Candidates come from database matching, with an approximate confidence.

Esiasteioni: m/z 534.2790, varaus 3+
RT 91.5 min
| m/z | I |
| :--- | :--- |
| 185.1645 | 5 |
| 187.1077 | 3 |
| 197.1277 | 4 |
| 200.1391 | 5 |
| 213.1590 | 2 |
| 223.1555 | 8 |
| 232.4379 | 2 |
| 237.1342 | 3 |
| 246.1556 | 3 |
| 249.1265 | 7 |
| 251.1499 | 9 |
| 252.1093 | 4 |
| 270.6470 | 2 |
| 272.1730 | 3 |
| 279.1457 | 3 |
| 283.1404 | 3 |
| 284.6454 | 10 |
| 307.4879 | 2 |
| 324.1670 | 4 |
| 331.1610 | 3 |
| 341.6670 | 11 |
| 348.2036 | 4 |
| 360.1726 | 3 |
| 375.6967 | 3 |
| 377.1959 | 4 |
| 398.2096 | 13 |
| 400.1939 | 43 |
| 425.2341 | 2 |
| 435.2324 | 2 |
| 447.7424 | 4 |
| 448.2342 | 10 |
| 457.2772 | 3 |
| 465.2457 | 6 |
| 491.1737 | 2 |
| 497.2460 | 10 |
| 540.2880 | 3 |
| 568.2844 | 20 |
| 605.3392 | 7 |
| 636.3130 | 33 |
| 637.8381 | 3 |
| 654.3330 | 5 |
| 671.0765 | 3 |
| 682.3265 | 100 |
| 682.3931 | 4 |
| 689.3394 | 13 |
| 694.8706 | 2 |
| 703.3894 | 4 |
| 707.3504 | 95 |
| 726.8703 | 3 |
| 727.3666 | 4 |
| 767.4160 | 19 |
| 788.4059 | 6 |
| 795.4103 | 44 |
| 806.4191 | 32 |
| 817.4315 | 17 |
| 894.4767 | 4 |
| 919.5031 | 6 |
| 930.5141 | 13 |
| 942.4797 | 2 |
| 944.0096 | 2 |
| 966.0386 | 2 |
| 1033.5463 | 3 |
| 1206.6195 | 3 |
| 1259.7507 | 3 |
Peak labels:
246.16: y2 +AR
377.20: y3 +M
448.23: y4 +A
636.31: y6 +TS
707.35: y7 +A
806.42: y8 +V
919.50: y9 +L
1033.55: y10 +N
400.19: b4
497.25: b5 +P
249.13: b5^2+
568.28: b6 +A
284.65: b6^2+
682.33: b7 +N
341.67: b7^2+
795.41: b8 +L
398.21: b8^2+
894.48: b9 +V
447.74: b9^2+
360.17: y3-NH3
689.34: y7-H2O
788.41: y8-H2O
1206.62: b13-H2O
540.29: a6
654.33: a7
767.42: a8
185.16: internal LV-CO
213.16: internal LV
283.14: internal PAN
331.16: internal ATSA
Top hit: RAGDPANLVATSAMAR
Est. probability: 99%
Molecular formula: C65H113N23O22S; Monoisotopic mass: 1599.8151 Da; Precursor mass error: +0.0 ppm; Bond coverage: 10 of 15; Protein: UDP-glucose 4-epimerase (galE, Q8KGE4); Stretches of unproven order: R1-D4, T11-S12, A15-R16

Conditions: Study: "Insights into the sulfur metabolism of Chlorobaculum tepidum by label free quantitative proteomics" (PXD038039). In terms of species, the sample is from Chlorobaculum tepidum TLS. Experimental condition: material: whole cell lysate; time: 40 hours post incubation. Cleaved with trypsin. Peptide fragmentation: HCD.